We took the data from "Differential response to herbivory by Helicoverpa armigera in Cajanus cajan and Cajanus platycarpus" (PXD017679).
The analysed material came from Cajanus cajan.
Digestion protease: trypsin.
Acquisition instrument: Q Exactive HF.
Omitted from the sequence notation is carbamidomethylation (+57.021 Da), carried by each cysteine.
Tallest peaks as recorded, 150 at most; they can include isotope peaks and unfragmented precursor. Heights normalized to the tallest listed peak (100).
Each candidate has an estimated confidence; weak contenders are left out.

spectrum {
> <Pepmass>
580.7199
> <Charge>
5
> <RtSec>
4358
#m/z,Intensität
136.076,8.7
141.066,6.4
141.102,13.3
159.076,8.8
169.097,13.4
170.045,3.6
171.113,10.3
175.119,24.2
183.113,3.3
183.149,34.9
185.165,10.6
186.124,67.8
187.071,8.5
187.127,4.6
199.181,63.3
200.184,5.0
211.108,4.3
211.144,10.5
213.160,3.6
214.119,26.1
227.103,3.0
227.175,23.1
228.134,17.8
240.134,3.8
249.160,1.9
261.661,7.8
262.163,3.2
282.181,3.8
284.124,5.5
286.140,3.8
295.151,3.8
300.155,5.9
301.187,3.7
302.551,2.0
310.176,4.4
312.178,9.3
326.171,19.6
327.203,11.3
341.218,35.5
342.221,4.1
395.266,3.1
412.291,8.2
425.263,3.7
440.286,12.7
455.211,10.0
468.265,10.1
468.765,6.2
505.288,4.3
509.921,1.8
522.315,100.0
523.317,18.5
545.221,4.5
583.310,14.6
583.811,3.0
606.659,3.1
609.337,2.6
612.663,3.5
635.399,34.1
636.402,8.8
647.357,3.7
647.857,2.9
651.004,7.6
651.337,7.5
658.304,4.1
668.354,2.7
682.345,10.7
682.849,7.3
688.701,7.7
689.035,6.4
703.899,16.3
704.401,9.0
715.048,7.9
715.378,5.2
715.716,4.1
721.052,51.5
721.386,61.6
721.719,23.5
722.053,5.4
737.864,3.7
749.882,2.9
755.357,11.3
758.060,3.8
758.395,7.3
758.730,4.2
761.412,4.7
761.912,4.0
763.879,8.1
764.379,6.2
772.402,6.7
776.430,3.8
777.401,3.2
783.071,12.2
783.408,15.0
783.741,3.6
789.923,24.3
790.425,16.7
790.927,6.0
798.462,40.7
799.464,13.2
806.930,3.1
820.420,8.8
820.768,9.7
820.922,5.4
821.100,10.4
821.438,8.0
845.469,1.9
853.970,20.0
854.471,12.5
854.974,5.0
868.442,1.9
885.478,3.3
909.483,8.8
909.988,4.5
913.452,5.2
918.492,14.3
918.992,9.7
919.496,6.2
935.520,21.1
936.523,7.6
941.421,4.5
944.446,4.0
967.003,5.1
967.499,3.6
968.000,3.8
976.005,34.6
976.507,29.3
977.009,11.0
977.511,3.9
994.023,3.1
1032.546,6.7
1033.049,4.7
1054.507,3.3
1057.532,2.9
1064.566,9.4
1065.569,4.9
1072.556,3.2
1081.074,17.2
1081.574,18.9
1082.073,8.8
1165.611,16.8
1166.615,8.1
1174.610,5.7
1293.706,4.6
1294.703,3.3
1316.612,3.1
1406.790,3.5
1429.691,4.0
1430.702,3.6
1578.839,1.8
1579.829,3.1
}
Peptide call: IINVLGEPIDEKGDLKTEHYLPIHR, probability 99%
Elemental formula: C131H211N35O39; Monoisotopic mass: 2898.5603 Da; Precursor error: +1.0 ppm; Intensity explained: 83%; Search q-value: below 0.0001; Protein match: ATP synthase subunit beta (KK1_007796, A0A151U754); Protein's organism: Cajanus cajan; Order not shown by the fragments: G6-E7, D10-E11
Marked peaks: 175.119 (y1), 312.178 (y2), 425.263 (y3), 522.315 (y4), 261.661 (y4 2+), 635.399 (y5), 798.462 (y6), 935.520 (y7), 468.265 (y7 2+), 1064.566 (y8), 1165.611 (y9), 583.310 (y9 2+), 1293.706 (y10), 647.357 (y10 2+), 1406.790 (y11), 703.899 (y11 2+), 761.412 (y12 2+), 1578.839 (y13), 789.923 (y13 2+), 853.970 (y14 2+), 976.005 (y16 2+), 651.004 (y16 3+), 1032.546 (y17 2+), 688.701 (y17 3+), 1081.074 (y18 2+), 721.052 (y18 3+), 783.071 (y20 3+), 820.768 (y21 3+), 227.175 (b2), 341.218 (b3), 440.286 (b4), 295.151 (y2-NH3), 505.288 (y4-NH3), 909.483 (y15-H2O 2+), 967.003 (y16-H2O 2+), 1072.556 (y18-NH3 2+), 199.181 (a2), 412.291 (a4), 159.076 (int. GE-CO), 171.113 (int. LG), 183.149 (int. PI-CO), 185.165 (int. VL-CO), 186.124 (int. KG), 187.071 (int. GE), 211.144 (int. PI), 213.160 (int. VL), 214.119 (int. NV), 227.103 (int. EP), 228.134 (int. IN), 284.124 (int. GEP), 286.140 (int. GDL), 300.155 (int. LGE), 326.171 (int. PID), 327.203 (int. INV), 455.211 (int. EPID), 136.076 (Imm-Y), 187.127 (int. KG 13C), 200.184 (a2 13C), 262.163 (y4 2+ 13C), 342.221 (b3 13C), 468.765 (y7 2+ 13C), 523.317 (y4 13C), 583.811 (y9 2+ 13C), 636.402 (y5 13C), 647.857 (y10 2+ 13C), 651.337 (y16 3+ 13C), 689.035 (y17 3+ 13C), 704.401 (y11 2+ 13C), 721.386 (y18 3+ 13C), 721.719 (y18 3+ 13C2), 722.053 (y18 3+ 13C3), 761.912 (y12 2+ 13C), 783.408 (y20 3+ 13C), 783.741 (y20 3+ 13C2), 790.425 (y13 2+ 13C), 790.927 (y13 2+ 13C2), 799.464 (y6 13C), 821.100 (y21 3+ 13C), 821.438 (y21 3+ 13C2), 854.471 (y14 2+ 13C), 854.974 (y14 2+ 13C2), 909.988 (y15-H2O 2+ 13C), 936.523 (y7 13C), 967.499 (y16-H2O 2+ 13C), 968.000 (y16-H2O 2+ 13C2), 976.507 (y16 2+ 13C), 977.009 (y16 2+ 13C2), 977.511 (y16 2+ 13C3), 1033.049 (y17 2+ 13C), 1065.569 (y8 13C), 1081.574 (y18 2+ 13C), 1082.073 (y18 2+ 13C2), 1166.615 (y9 13C), 1294.703 (y10 13C), 1579.829 (y13 13C)